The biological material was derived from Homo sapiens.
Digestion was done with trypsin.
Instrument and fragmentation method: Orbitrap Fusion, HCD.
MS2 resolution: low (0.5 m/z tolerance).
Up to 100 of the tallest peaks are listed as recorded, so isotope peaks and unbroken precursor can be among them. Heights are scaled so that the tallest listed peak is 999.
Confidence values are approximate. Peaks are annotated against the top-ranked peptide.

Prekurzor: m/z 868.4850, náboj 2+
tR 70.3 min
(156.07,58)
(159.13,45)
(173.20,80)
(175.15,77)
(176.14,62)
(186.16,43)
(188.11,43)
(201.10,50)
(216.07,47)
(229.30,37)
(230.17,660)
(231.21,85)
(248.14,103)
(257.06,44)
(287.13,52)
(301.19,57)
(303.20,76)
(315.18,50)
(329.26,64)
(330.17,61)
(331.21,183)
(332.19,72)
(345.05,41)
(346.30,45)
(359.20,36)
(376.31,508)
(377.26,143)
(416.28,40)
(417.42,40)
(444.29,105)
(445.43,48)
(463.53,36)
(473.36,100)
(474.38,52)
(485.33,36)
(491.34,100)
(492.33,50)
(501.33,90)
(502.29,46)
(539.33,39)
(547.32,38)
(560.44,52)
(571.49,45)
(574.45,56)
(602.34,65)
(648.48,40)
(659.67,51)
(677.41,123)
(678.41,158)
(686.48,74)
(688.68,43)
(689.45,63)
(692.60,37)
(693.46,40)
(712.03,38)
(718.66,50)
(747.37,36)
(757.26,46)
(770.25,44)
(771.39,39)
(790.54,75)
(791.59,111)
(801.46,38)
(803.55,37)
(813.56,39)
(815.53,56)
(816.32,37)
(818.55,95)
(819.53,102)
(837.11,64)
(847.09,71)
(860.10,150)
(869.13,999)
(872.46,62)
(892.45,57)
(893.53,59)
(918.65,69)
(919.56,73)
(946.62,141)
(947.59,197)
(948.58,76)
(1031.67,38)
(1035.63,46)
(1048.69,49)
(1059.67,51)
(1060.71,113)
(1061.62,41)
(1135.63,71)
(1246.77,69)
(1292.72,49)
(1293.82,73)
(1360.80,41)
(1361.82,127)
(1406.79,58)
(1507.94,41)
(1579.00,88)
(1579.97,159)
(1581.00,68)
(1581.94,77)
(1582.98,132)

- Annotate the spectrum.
  imm. W: 159.13
a1: 303.20
b1: 331.21
y1-NH3: 359.20
y1: 376.31
y1 iso1: 377.26
a2: 416.28
b2: 444.29
a3 or y2-H2O: 473.36
y2: 491.34
b3: 501.33
a4: 574.45
b4: 602.34
y3: 677.41
b5: 689.45
y4: 790.54
b6-NH3: 801.46
b6: 818.55
y5: 918.65
b7: 946.62
a8: 1031.67
b8: 1059.67
y9: 1292.72
b10: 1360.80

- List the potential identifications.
  [+229.1629]-TLGTSEQIWDK[+229.1629] (very high, 99%)

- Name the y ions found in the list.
  y1, y2, y3, y4, y5 and y9.

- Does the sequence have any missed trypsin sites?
  No site was missed.

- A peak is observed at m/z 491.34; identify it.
  Ion y2 is the peak at m/z 491.34: the last 2 residues (DK), charge 1+.